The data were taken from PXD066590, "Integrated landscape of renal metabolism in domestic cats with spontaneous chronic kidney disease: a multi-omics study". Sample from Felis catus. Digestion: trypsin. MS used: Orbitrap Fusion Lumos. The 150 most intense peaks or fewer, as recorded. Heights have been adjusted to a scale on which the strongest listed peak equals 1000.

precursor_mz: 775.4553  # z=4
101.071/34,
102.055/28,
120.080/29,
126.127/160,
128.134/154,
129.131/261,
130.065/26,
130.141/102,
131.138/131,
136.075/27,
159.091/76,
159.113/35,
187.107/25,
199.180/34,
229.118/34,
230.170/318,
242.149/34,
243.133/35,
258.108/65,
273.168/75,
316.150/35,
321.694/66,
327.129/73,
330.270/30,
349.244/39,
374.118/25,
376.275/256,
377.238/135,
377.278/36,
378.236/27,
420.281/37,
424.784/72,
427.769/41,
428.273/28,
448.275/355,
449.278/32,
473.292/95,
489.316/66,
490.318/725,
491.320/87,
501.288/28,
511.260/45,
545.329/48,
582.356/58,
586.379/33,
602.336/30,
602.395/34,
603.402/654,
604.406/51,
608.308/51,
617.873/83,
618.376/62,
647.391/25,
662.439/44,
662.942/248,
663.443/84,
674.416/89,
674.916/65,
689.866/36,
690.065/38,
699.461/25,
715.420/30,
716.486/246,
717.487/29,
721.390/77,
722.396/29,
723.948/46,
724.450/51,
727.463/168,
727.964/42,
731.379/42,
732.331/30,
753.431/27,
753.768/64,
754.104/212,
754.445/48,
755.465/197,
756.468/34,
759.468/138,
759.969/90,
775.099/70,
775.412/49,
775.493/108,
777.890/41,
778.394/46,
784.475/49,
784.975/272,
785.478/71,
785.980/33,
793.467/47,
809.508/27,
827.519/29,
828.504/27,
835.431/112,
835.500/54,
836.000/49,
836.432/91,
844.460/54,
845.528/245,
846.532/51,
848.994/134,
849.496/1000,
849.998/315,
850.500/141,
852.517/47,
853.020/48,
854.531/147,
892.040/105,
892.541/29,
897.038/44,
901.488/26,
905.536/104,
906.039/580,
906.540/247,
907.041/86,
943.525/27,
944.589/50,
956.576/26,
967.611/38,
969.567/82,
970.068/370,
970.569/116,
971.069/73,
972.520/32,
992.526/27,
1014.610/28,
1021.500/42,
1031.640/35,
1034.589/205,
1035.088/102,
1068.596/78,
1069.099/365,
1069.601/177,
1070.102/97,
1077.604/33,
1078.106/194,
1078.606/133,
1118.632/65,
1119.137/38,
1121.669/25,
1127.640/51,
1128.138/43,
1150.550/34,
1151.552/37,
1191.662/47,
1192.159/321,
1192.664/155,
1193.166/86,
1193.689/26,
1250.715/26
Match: [TMT6plex]-FAPPLVIK[TMT6plex]EDEIQESVEIINK[TMT6plex], secure, 99%
PTMs: a TMT 6/10/11-plex tag on the N-terminus, a TMT 6/10/11-plex tag on K8 and a TMT 6/10/11-plex tag on K21 | Chemical formula: C134[13C]12H239N28[15N]3O41 | Theoretical neutral mass: 3097.7883 Da | Precursor error: +1.2 ppm | Intensity explained: 74% | Cleavages seen: 19 of 20 | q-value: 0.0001 | Organism: Felis catus | Measured neutral mass: 3097.792 Da | Stretches of unproven order: P4-L5
Identified fragments:
| m/z | ion |
|---|---|
| 376.275 | y1 +K[TMT6plex] |
| 490.318 | y2 +N |
| 603.402 | y3 +I |
| 716.486 | y4 +I |
| 845.528 | y5 +E |
| 944.589 | y6 +V |
| 377.238 | b1 +[TMT6plex]-F |
| 448.275 | b2 +A |
| 545.329 | b3 +P |
| 755.465 | b5 +PL |
| 854.531 | b6 +V |
| 967.611 | b7 +I |
| 662.942 | b8++ +K[TMT6plex] |
| 727.463 | b9++ +E |
| 784.975 | b10++ +D |
| 849.496 | b11++ +E |
| 906.039 | b12++ +I |
| 970.068 | b13++ +Q |
| 1034.589 | b14++ +E |
| 1078.106 | b15++ +S |
| 1127.640 | b16++ +V |
| 1192.159 | b17++ +E |
| 473.292 | y2-NH3 |
| 586.379 | y3-NH3 |
| 699.461 | y4-NH3 |
| 827.519 | y5-H2O |
| 828.504 | y5-NH3 |
| 1014.610 | y7-NH3 |
| 897.038 | b12-H2O++ |
| 1069.099 | b15-H2O++ |
| 1118.632 | b16-H2O++ |
| 349.244 | a1 |
| 420.281 | a2 |
| 159.113 | int SV-CO |
| 187.107 | int SV |
| 229.118 | int VE |
| 242.149 | int IQ |
| 243.133 | int EI |
| 258.108 | int QE |
| 316.150 | int ESV |
| 374.118 | int EDE |
| 602.336 | int K[TMT6plex]ED |
| 715.420 | int IK[TMT6plex]ED |
| 731.379 | int K[TMT6plex]EDE |
| 101.071 | Imm-Q |
| 102.055 | Imm-E |
| 120.080 | Imm-F |
| 230.170 | cleaved tag |
| 126.127 | tag reporter |
| 128.134 | tag reporter |
| 129.131 | tag reporter |
| 130.141 | tag reporter |
| 131.138 | tag reporter |
| 377.278 | y1 isotope |
| 449.278 | b2 isotope |
| 491.320 | y2 isotope |
| 604.406 | y3 isotope |
| 663.443 | b8++ isotope |
| 717.487 | y4 isotope |
| 727.964 | b9++ isotope |
| 756.468 | b5 isotope |
| 785.478 | b10++ isotope |
| 785.980 | b10++ 2nd isotope |
| 846.532 | y5 isotope |
| 849.998 | b11++ isotope |
| 850.500 | b11++ 2nd isotope |
| 906.540 | b12++ isotope |
| 907.041 | b12++ 2nd isotope |
| 970.569 | b13++ isotope |
| 971.069 | b13++ 2nd isotope |
| 1035.088 | b14++ isotope |
| 1069.601 | b15-H2O++ isotope |
| 1070.102 | b15-H2O++ 2nd isotope |
| 1078.606 | b15++ isotope |
| 1119.137 | b16-H2O++ isotope |
| 1128.138 | b16++ isotope |
| 1192.664 | b17++ isotope |
| 1193.166 | b17++ 2nd isotope |